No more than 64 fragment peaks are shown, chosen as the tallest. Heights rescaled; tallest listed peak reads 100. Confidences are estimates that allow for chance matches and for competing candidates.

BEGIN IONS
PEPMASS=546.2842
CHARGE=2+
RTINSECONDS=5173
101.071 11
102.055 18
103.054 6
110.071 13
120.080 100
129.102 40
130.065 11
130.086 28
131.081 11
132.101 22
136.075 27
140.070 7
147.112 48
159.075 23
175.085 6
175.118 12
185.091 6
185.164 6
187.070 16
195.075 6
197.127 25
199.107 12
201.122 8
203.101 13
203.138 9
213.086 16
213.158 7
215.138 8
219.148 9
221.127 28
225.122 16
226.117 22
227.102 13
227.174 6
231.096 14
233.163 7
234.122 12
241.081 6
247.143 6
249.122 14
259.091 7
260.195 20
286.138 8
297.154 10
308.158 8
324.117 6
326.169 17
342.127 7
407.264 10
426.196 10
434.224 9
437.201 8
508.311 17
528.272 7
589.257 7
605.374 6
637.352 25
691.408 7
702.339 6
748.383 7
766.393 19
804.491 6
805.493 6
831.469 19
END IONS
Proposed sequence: [-17.0265]-QLTEETFLK 0.99
Monoisotopic mass: 1090.5546 Da | Intensity explained: 46% | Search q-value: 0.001 | Neutral mass: 1090.554 Da | Order taken from the database: Q1-L2
Explained peaks:
Imm-F 120.08
y1 147.11
y1-H2O 129.10
y1-NH3 130.09
a2 197.13
y5 637.35
y2 260.20
y6 766.39
Imm-E 102.06
b3 326.17
y4 508.31
b2 225.12
Imm-Q 101.07
y3 407.26
y7++ 434.22
b4-H2O 437.20
b3-H2O 308.16
y6-H2O 748.38

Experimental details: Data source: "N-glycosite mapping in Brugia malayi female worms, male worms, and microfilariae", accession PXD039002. The sample was obtained from Brugia malayi. Protease for the digest: trypsin. The fragmentation method was HCD, and the measurements were made on Q Exactive.